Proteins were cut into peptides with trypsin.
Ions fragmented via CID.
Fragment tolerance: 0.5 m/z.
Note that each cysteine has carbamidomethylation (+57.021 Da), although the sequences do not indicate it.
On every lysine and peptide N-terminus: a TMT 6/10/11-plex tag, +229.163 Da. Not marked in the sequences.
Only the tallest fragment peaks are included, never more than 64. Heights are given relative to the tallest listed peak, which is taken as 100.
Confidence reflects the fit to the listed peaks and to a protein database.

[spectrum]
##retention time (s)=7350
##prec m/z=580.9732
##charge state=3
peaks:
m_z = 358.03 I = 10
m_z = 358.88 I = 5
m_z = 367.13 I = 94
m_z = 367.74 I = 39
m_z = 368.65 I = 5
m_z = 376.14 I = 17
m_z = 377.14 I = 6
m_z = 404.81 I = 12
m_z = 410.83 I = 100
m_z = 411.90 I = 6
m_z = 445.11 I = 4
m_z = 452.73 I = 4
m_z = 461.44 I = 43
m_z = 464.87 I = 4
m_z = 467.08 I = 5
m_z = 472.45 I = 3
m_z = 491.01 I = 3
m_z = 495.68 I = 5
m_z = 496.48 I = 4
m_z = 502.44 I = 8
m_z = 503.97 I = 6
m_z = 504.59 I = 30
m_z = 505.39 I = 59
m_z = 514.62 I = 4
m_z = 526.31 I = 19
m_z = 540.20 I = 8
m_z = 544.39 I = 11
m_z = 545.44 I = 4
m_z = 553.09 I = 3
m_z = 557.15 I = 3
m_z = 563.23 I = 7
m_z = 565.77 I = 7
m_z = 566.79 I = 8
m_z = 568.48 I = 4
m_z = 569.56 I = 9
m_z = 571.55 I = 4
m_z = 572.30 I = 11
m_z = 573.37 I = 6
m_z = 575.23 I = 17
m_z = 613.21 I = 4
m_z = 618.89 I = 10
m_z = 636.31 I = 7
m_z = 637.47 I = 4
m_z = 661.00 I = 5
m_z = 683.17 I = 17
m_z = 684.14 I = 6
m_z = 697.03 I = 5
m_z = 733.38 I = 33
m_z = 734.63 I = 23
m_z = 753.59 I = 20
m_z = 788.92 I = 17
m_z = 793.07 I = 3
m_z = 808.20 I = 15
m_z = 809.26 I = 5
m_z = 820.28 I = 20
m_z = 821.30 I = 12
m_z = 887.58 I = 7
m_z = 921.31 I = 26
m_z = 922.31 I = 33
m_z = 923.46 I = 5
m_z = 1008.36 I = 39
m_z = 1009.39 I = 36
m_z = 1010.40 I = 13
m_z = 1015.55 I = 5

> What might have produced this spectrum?
GMNEFISPMEK
Posterior probability: 99%

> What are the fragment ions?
{"y(1)+": 376.14, "y(2)+": 505.39, "y(3)+": 636.31, "y(4)+": 733.38, "y(4)++": 367.13, "y(5)+": 820.28, "y(5)++": 410.83, "b(5)+": 808.20, "b(5)++": 404.81, "b(6)+": 921.31, "b(6)++": 461.44, "b(7)+": 1008.36, "b(7)++": 504.59, "b(9)++": 618.89, "b(10)++": 683.17, "b(8)-H2O++": 544.39, "parent-H2O+++": 575.23, "b(5)+ M+1": 809.26, "y(5)+ M+1": 821.30}

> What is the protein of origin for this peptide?
Vacuolar protein sorting-associated protein 8 homolog (VPS8, Q8N3P4, Homo sapiens), residues 689 to 699 (shared; other genes: 1).